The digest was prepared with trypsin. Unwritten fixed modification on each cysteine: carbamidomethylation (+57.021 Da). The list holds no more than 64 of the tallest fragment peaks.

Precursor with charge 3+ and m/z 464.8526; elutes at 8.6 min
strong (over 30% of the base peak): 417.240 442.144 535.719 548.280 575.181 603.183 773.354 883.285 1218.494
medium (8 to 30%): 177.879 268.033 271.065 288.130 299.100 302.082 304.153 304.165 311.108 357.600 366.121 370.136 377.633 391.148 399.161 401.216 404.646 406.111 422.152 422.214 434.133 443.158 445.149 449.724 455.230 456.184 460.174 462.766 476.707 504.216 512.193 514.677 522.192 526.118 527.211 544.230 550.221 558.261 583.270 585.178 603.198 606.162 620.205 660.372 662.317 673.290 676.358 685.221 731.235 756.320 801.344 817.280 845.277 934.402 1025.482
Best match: (+43.01)-MMHCQNMLER (0.80); something else (0.20)
Peak labels: y2 304.165, b5²⁺ 366.121, y3 417.240, b3 443.158, y8-NH3²⁺ 535.719, y8²⁺ 544.230, y4 548.280, a4 575.181, b4-H2O 585.178, b4 603.183, y5 662.317, b5 731.235, y6-NH3 773.354, a6 817.280, b6 845.277, y9 1218.494